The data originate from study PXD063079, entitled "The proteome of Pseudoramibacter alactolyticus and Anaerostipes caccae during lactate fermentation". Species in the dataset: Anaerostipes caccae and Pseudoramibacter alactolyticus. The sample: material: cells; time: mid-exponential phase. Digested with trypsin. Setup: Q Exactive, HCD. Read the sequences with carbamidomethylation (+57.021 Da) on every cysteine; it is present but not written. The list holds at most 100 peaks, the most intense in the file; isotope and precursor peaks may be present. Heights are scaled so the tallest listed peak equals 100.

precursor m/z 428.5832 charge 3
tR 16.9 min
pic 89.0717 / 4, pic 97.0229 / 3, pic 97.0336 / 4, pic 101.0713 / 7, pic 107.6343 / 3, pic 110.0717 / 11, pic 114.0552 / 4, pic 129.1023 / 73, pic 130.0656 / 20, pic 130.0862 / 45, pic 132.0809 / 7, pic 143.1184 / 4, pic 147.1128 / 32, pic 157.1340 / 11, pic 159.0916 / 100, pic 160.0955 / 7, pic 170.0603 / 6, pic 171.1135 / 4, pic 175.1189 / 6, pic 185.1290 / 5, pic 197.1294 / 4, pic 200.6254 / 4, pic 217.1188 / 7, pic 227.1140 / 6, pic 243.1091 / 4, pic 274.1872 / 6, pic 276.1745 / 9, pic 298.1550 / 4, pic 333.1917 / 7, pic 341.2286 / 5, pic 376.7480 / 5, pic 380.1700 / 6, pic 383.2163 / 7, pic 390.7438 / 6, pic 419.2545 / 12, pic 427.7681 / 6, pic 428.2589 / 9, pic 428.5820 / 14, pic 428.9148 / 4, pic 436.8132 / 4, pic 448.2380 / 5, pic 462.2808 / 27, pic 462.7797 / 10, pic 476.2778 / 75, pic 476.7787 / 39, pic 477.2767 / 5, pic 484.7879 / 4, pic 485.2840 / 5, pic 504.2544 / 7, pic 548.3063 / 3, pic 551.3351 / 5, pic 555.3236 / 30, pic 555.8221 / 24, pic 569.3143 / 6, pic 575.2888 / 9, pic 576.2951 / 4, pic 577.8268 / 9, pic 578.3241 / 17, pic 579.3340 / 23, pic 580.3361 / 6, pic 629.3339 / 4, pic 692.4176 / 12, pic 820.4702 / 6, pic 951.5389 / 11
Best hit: SRRPVIAGNWK (high)
PTMs: none
Molecular formula: C57H94N20O14
Precursor mass error: +1.5 ppm
Bond coverage: 6 of 10
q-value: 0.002
Protein match: Triosephosphate isomerase (tpiA, E6MEK9)
Location: 2-12
Organism: Pseudoramibacter alactolyticus
Fragment matches: 129.10 y1-H2O, 130.09 y1-NH3, 147.11 y1, 157.13 internal IA-CO, 159.09 W immonium, 160.10 W immonium iso1, 185.13 internal IA, 197.13 internal PV, 200.63 b3^2, 227.11 b2-NH3, 243.11 internal AGN, 333.19 y2, 383.22 b3-NH3, 390.74 b7^2, 419.25 b8^2, 428.58 precursor^3, 428.91 precursor^3 iso1, 476.28 b9^2, 476.78 b9^2 iso1, 477.28 b9^2 iso2, 504.25 y4, 569.31 b10^2, 575.29 y5, 576.30 y5 iso1, 579.33 b5-NH3, 580.34 b5-NH3 iso1, 692.42 b6-NH3, 820.47 b8-NH3, 951.54 b9